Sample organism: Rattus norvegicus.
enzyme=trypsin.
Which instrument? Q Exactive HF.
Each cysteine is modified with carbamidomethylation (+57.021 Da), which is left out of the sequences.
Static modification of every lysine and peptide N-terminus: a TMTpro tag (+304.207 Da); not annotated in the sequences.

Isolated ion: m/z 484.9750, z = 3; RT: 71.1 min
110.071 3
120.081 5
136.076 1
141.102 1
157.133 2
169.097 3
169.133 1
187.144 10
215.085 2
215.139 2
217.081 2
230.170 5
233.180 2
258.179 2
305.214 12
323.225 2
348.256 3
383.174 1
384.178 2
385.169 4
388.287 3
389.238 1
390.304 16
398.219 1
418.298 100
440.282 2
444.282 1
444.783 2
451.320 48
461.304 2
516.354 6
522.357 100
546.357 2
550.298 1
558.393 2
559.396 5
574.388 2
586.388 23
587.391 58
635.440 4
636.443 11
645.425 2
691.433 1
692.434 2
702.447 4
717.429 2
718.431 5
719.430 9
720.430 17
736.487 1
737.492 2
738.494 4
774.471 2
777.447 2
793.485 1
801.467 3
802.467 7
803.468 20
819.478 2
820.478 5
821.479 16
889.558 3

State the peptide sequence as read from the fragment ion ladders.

The neutral mass calculated from the precursor m/z 484.9750 and charge 3+ is 1451.903 Da.

Reading from the C-terminal end, the y series starts at water plus a proton (19.018):
y1 451.320: +432.302 = K(+304.21)
y2 522.357: +71.037 = A
y3 635.440: +113.083 = L/I
y4 736.487: +101.047 = T
From the final y ion to the full peptide (MH+): 716.42 = residues not identified by this step

b ladder from the N-terminus, baseline proton = 1.007:
b1 418.298: +417.291 = L/I with the terminal +304.21
b3 586.388: +168.090 = a gap, perhaps A + P
b4 717.429: +131.041 = M

That gives L[168.090]MTLAK; these steps do not settle the rest. Mass does not tell L from I, so L stands for either.

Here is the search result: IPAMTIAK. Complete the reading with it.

- PA: calculated 168.090, observed 168.090
Whole peptide: calculated 1451.903 Da, measured 1451.903.

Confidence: firm
Peaks accounted for: 451.320 (y1), 522.357 (y2), 635.440 (y3), 736.487 (y4), 418.298 (b1), 586.388 (b3), 717.429 (b4), 390.304 (a1), 558.393 (a3), 141.102 (int PA-CO), 169.097 (int PA), 187.144 (int TI-CO), 215.139 (int TI), 305.214 (tag ion)